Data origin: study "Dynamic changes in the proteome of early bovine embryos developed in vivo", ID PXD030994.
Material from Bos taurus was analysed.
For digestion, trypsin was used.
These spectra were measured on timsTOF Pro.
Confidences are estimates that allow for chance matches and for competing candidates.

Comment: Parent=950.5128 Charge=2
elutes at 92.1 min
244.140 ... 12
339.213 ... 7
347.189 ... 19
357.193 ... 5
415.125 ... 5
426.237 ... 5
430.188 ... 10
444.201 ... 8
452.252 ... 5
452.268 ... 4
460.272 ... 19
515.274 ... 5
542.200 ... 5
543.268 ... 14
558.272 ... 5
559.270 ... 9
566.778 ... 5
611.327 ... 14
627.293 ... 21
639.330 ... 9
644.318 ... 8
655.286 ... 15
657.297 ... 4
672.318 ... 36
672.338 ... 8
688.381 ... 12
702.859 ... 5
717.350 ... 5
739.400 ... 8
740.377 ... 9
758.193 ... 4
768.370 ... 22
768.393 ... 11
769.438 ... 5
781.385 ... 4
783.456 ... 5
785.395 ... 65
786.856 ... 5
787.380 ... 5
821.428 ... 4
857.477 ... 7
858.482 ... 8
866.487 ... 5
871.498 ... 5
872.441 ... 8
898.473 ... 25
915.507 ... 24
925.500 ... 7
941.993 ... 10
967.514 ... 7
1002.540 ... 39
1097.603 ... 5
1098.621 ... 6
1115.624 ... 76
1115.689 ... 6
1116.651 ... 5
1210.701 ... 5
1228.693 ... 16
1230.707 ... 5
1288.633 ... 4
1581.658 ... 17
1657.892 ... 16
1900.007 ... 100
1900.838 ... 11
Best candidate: LELSDNIISGGLEVLAEK (prob. 99%)
Molecular formula: C83H142N20O30
Theoretical neutral mass: 1899.0201 Da
Precursor mass error: -4.7 ppm
Matched intensity: 65%
Cleavages seen: 10 of 17
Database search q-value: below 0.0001
Residues the ladder does not order: L1-E2, L3-D5, G11-L12, E13-V14, A16-K18
Ions assigned:
* 347.189 = y3
* 460.272 = y4
* 688.381 = y6
* 858.482 = y8
* 915.507 = y9
* 1002.540 = y10
* 1115.624 = y11
* 1228.693 = y12
* 1657.892 = y16
* 558.272 = b5
* 672.318 = b6
* 785.395 = b7
* 898.473 = b8
* 783.456 = y7-H2O
* 1097.603 = y11-H2O
* 1210.701 = y12-H2O
* 655.286 = b6-NH3
* 768.370 = b7-NH3
* 967.514 = b9-H2O
* 644.318 = a6
* 941.993 = p-NH3++
* 1900.007 = p
* 430.188 = LSDN internal